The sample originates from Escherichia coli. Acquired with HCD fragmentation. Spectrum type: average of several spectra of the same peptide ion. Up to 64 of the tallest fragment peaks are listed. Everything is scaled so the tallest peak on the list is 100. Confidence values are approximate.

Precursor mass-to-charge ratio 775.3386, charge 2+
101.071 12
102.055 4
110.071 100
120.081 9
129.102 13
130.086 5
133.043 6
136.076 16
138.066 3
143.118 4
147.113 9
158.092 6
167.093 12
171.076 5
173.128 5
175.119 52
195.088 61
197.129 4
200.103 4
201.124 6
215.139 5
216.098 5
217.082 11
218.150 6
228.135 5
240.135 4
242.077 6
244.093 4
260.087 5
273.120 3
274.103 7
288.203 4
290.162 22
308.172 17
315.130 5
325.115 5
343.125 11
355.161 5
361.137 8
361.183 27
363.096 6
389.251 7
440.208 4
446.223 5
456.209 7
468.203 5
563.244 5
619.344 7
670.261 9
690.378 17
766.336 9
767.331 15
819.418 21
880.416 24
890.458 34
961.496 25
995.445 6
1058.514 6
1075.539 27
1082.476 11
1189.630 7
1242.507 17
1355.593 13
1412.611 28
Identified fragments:
ion	m/z
y1	175.119
y3	361.183
y5	563.244
y7	767.331
y8	880.416
y9	995.445
y10	1082.476
y11	1242.507
y12	1355.593
y13	1412.611
b2	195.088
b3	308.172
b4	468.203
b6	670.261
y1-NH3	158.092
y2-NH3	273.120
b3-H2O	290.162
a2	167.093
a4	440.208
prec-H2O++	766.336
internal-SDA	274.103
internal-C[+57.0215]SD	363.096
immonium H	110.071
immonium F	120.081
immonium C(cam)	133.043
Proposed sequence: HGLC[+57.0215]SDLGFSDADR
Match probability: 99%
Lower-ranked matches: n/a
PTMs: carbamidomethylation on C4; Formula: C63H96N20O24S; Calculated monoisotopic mass: 1548.6627 Da; Intensity explained: 58%; Protein: Adenylyl-sulfate kinase (cysC, P0A6J1)